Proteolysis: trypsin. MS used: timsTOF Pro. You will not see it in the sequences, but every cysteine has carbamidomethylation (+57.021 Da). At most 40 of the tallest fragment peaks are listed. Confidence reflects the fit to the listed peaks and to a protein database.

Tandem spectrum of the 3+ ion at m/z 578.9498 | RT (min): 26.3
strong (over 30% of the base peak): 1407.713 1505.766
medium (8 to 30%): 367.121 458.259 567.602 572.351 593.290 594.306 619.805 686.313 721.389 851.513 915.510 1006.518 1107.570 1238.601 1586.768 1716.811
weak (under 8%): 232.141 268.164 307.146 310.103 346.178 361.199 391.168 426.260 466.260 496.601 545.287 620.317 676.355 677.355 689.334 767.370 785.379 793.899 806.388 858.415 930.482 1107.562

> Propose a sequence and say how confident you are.
DNPGIMTGEVKPEYGK - very high, 99%

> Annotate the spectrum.
268.164 -> PGI internal; 310.103 -> b3-NH3; 346.178 -> IMT internal; 361.199 -> y6++; 367.121 -> b4-NH3; 545.287 -> y10-H2O++; 593.290 -> y5; 619.805 -> y11++; 620.317 -> b12++; 676.355 -> y12++; 721.389 -> y6; 1006.518 -> y9; 1107.570 -> y10; 1238.601 -> y11; 1505.766 -> y14

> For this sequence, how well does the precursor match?
Error -1.1 ppm vs. calculated m/z 578.9504.

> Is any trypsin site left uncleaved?
None were missed.

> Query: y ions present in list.
y5, y6, y9, y10, y11, y12 and y14.